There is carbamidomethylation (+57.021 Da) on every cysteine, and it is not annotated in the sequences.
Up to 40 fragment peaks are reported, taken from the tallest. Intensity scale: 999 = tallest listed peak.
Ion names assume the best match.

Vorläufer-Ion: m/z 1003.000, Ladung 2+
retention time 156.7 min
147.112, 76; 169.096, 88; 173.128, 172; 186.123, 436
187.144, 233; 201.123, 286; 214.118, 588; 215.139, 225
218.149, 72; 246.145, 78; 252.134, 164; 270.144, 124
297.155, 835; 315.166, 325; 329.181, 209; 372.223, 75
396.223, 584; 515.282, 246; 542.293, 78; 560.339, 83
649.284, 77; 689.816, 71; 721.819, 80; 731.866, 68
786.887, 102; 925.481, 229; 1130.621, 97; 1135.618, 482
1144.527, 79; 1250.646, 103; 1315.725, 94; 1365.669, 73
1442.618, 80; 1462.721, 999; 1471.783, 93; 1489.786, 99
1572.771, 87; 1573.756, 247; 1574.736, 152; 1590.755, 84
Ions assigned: y1 +K (147.112) | y2 +A (218.149) | y5 +QLT (560.339) | y8 +SFM (925.481) | y10 +PI (1135.618) | y11 +D (1250.646) | y12 +D (1365.669) | y13 +P (1462.721) | y13^2+ (731.866) | b2 +NV (214.118) | b3 +T (315.166) | b5 +VQ (542.293) | y2-NH3 (201.123) | y14-H2O (1572.771) | y14-NH3 (1573.756) | y14-H2O^2+ (786.887) | b3-H2O (297.155) | b4-H2O (396.223) | a2 (186.123) | internal-LT-CO (187.144) | internal-LT (215.139) | internal-TVQ (329.181)
Proposed peptides:
- NVTVQPDDPISFMQLTAK at M+1 (85%)
- NVTVQ(deam)PDDPISFMQLTAK (5%)
Elemental formula: C88H142N22O29S | Calculated monoisotopic mass: 2003.0034 Da | Source protein: Coatomer subunit beta (COPB1, P53618) | Organism: Homo sapiens | Precursor neutral mass: 2003.985 Da (M+1 peak) | Residues the ladder does not order: N1-V2, V4-Q5, P9-I10, S11-M13, Q14-T16

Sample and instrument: organism=Homo sapiens. Protease: trypsin. Fragmentation used: HCD.